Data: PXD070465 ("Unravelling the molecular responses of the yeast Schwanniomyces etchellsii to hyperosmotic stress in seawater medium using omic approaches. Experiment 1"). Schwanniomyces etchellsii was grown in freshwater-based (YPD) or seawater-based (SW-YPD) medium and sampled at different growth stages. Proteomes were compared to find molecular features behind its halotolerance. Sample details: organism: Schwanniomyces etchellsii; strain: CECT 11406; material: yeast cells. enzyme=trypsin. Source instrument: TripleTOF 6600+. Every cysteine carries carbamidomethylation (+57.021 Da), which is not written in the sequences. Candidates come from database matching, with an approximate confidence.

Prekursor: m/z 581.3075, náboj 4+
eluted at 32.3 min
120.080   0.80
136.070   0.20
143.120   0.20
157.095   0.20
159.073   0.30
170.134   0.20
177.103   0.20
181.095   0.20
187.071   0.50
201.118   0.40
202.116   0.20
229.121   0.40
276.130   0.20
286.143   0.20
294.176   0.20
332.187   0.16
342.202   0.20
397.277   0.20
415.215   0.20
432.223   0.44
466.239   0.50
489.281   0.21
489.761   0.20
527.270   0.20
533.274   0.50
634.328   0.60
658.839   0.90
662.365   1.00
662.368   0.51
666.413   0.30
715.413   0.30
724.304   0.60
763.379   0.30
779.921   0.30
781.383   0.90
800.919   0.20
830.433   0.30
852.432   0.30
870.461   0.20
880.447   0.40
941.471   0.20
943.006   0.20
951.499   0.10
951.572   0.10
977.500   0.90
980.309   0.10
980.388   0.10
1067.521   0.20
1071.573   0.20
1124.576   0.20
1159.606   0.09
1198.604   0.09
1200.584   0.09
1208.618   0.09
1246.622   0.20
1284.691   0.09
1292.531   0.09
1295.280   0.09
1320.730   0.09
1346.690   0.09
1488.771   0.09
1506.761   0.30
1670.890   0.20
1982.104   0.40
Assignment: GEVEKLVDVTQFPVFTTPMGK
Confidence: 99%
Modified residues: none
Precursor mass error: +1.4 ppm
Share of listed intensity explained: 39%
Backbone bonds with an ion: 10 of 20
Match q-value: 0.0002
Observed mass: 2321.201 Da
Peaks accounted for: 432.223 (y4) | 533.274 (y5) | 634.328 (y6) | 781.383 (y7) | 880.447 (y8) | 977.500 (y9) | 1124.576 (y10) | 187.071 (b2) | 286.143 (b3) | 870.461 (b8) | 763.379 (y7-H2O) | 852.432 (b8-H2O) | 951.499 (b9-H2O) | 527.270 (b10-NH3²⁺) | 1670.890 (b15-H2O) | 159.073 (a2) | 415.215 (internal-VDVT) | 120.080 (F immonium)